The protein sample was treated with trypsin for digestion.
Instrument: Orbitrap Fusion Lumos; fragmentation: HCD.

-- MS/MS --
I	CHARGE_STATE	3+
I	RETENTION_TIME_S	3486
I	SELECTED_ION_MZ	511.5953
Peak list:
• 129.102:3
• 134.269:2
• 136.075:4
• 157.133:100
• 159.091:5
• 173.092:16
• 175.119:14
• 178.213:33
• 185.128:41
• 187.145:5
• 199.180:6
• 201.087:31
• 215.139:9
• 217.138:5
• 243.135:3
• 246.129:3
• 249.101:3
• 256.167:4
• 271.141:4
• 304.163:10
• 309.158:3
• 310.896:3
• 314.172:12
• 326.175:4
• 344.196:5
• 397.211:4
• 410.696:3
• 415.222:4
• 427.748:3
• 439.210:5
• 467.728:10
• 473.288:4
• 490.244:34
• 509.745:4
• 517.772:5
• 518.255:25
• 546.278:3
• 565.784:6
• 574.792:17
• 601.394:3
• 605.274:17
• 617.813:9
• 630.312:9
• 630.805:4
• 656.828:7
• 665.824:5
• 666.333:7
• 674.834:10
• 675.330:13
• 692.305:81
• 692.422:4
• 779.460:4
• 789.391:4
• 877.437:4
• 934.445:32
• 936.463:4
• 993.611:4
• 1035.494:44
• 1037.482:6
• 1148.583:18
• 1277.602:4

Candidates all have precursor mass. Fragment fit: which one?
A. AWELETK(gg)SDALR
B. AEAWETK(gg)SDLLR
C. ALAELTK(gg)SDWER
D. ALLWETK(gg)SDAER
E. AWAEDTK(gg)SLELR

C

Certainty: firm, 99%
Identified fragments:
  157.133 a2
  159.091 imm W
  173.092 internal AE-CO
  175.119 y1
  185.128 b2
  187.145 internal LT-CO
  201.087 internal AE
  215.139 internal LT
  243.135 internal EL
  256.167 b3
  304.163 y2
  314.172 internal LAE
  344.196 internal TK(gg)
  415.222 internal AELT
  467.728 y6^2
  490.244 y3
  509.745 y7-NH3^2
  518.255 y7^2
  565.784 y8-H2O^2
  574.792 y8^2
  605.274 y4
  630.312 y9-H2O^2
  630.805 y9-NH3^2
  665.824 y10-H2O^2
  674.834 y10^2
  675.330 y10^2 iso1
  692.305 y5
  934.445 y6
  1035.494 y7
  1148.583 y8
  1277.602 y9